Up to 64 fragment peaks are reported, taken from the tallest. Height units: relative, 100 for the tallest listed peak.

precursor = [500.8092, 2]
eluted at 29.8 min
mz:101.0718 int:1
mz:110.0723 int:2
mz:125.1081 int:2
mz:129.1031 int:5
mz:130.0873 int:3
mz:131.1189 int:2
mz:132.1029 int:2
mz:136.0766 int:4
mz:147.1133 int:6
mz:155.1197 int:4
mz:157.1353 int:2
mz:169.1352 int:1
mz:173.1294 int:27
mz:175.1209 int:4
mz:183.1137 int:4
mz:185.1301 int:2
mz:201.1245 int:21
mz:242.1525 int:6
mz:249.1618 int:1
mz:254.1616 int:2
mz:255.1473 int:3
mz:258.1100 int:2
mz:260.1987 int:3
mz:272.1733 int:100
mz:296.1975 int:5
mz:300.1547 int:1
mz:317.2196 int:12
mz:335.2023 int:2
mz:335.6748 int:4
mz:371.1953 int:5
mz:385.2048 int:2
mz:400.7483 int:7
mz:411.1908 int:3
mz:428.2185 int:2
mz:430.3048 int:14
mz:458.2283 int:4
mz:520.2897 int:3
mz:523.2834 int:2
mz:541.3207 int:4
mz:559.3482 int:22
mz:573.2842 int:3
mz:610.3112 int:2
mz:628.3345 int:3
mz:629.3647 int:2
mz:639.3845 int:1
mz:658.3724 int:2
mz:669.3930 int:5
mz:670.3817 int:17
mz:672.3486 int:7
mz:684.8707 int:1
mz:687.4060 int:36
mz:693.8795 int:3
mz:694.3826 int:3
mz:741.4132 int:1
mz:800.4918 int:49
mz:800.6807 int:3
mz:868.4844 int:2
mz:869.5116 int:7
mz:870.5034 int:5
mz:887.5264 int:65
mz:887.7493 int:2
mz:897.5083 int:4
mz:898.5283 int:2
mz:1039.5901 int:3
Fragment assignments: 147.11 is y1, 260.20 is y2, 317.22 is y3, 430.30 is y4, 559.35 is y5, 687.41 is y6, 800.49 is y7, 400.75 is y7^2, 887.53 is y8, 201.12 is b2, 741.41 is b7, 129.10 is y1-H2O, 130.09 is y1-NH3, 669.39 is y6-H2O, 670.38 is y6-NH3, 335.20 is y6-H2O^2, 869.51 is y8-H2O, 870.50 is y8-NH3, 183.11 is b2-H2O, 296.20 is b3-H2O, 173.13 is a2, 242.15 is int. LQ, 258.11 is int. QE, 300.15 is int. ELG, 371.20 is int. LQE, 428.22 is int. QELG, 458.23 is int. SLQE, 101.07 is immonium Q
Candidate: LSLQELGLK
Est. probability: 0.99
Calculated mass: 999.5964 Da
Precursor error: +7.4 ppm
From protein: Stage III sporulation protein AG (DEACI_2498, A0A8S0WPS5)
Protein positions: 9-17

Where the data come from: Organism: Acididesulfobacillus acetoxydans. The protease here was trypsin. The spectra come from Orbitrap Exploris 480, and fragmentation was by HCD.